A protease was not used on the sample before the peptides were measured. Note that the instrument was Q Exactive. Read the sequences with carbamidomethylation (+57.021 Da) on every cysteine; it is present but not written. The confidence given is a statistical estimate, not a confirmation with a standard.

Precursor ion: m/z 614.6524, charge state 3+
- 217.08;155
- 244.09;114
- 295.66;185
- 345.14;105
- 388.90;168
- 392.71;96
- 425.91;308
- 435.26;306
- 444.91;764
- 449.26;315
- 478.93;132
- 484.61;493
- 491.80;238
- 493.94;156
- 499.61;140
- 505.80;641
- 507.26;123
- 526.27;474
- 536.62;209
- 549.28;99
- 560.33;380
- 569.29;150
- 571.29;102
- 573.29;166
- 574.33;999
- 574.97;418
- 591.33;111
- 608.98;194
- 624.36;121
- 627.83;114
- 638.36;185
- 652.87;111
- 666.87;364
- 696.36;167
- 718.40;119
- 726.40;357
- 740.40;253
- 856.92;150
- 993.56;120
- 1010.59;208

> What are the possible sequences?
1. RRYNPPIIHQGFQDT [0.99]

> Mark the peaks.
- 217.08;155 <y2-H2O+>
- 244.09;114 <QD internal>
- 295.66;185 <b4++>
- 345.14;105 <y3-H2O+>
- 388.90;168 <unknown>
- 392.71;96 <b6++>
- 425.91;308 <unknown>
- 435.26;306 <unknown>
- 444.91;764 <unknown>
- 449.26;315 <b7++>
- 478.93;132 <unknown>
- 484.61;493 <unknown>
- 491.80;238 <unknown>
- 493.94;156 <unknown>
- 499.61;140 <unknown>
- 505.80;641 <b8++>
- 507.26;123 <unknown>
- 526.27;474 <unknown>
- 536.62;209 <unknown>
- 549.28;99 <unknown>
- 560.33;380 <unknown>
- 569.29;150 <y10-H2O++>
- 571.29;102 <unknown>
- 573.29;166 <b4-NH3+>
- 574.33;999 <b9++>
- 574.97;418 <unknown>
- 591.33;111 <unknown>
- 608.98;194 <precursor-NH3+++>
- 624.36;121 <unknown>
- 627.83;114 <unknown>
- 638.36;185 <b10++>
- 652.87;111 <unknown>
- 666.87;364 <b11++>
- 696.36;167 <unknown>
- 718.40;119 <unknown>
- 726.40;357 <unknown>
- 740.40;253 <b12++>
- 856.92;150 <unknown>
- 993.56;120 <b8-NH3+>
- 1010.59;208 <b8+>

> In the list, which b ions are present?
b4, b6, b7, b8, b9, b10, b11 and b12.